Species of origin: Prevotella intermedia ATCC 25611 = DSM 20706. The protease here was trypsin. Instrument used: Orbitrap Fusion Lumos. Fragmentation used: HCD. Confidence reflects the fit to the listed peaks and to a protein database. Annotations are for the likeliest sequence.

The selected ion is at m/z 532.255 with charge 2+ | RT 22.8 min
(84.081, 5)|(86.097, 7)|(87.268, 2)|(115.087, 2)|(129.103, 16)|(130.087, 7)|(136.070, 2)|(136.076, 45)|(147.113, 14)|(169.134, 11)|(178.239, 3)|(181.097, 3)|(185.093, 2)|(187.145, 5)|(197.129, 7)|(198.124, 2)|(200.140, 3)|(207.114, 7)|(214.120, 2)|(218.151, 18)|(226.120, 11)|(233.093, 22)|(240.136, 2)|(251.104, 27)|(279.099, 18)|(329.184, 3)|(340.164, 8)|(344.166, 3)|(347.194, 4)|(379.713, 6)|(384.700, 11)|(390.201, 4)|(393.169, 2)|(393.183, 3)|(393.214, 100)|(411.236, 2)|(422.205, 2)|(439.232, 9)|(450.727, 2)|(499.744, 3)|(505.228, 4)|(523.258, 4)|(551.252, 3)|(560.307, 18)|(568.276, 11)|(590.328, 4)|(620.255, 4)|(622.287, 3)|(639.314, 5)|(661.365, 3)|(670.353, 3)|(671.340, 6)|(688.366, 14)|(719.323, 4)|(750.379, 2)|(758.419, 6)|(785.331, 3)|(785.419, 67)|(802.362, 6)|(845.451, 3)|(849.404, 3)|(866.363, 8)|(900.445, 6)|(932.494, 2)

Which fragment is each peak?
147.113 y1; 218.151 y2; 347.194 y3; 560.307 y5; 688.366 y6; 785.419 y7; 393.214 y7^2; 900.445 y8; 450.727 y8^2; 279.099 b2; 129.103 y1-18; 130.087 y1-17; 200.140 y2-18; 329.184 y3-18; 670.353 y6-18; 671.340 y6-17; 384.700 y7-17^2; 251.104 a2; 523.258 precursor-18^2; 198.124 PQ-28 internal; 214.120 NV internal; 226.120 PQ internal; 340.164 PQN internal; 439.232 PQNV internal; 568.276 PQNVE internal; 639.314 PQNVEA internal; 84.081 Imm-K-17; 136.076 Imm-Y

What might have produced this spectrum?
YDPQNVEAK
Est. probability: 99%

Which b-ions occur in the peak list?
b2.

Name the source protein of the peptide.
Valine--tRNA ligase (valS, A0A2A6EC74), residues 7 to 15.